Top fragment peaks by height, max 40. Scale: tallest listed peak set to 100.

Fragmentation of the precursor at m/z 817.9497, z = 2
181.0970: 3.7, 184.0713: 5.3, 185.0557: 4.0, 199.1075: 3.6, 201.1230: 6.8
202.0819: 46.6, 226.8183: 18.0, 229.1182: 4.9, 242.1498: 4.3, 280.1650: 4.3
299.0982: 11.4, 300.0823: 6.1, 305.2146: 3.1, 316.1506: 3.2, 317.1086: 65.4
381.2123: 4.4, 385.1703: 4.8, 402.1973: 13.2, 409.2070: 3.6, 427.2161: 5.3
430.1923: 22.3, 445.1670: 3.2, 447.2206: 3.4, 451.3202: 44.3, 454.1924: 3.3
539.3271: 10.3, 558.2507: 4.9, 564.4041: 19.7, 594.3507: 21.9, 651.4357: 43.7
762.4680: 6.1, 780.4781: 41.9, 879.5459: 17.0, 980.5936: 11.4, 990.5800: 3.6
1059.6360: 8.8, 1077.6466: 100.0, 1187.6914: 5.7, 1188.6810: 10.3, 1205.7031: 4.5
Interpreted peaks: 451.3202 (y1 +K(tmtpro)) | 564.4041 (y2 +L) | 651.4357 (y3 +S) | 780.4781 (y4 +E) | 879.5459 (y5 +V) | 980.5936 (y6 +T) | 1077.6466 (y7 +P) | 539.3271 (y7++) | 1205.7031 (y8 +Q) | 202.0819 (b2 +NS) | 317.1086 (b3 +D) | 430.1923 (b4 +I) | 558.2507 (b5 +Q) | 762.4680 (y4-H2O) | 1059.6360 (y7-H2O) | 1187.6914 (y8-H2O) | 1188.6810 (y8-NH3) | 594.3507 (y8-H2O++) | 184.0713 (b2-H2O) | 185.0557 (b2-NH3) | 299.0982 (b3-H2O) | 300.0823 (b3-NH3) | 402.1973 (a4) | 181.0970 (internal PT-H2O) | 199.1075 (internal PT) | 201.1230 (internal TV) | 229.1182 (internal DI) | 242.1498 (internal IQ) | 316.1506 (internal SDI) | 427.2161 (internal PTVE) | 305.2146 (whole tag)
Proposed peptide: NSDIQPTVESLK(tmtpro) [99%]
PTMs: a TMTpro tag on K12
Formula: C64[13C]7H120N16[15N]2O25
Calculated mass: 1633.8848 Da
Error: +0.1 ppm
Explained intensity: 92%
Bond coverage: 10 of 11
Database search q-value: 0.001
Measured neutral mass: 1633.885 Da

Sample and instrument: The protease used was trypsin. For these measurements the instrument was Orbitrap Fusion Lumos.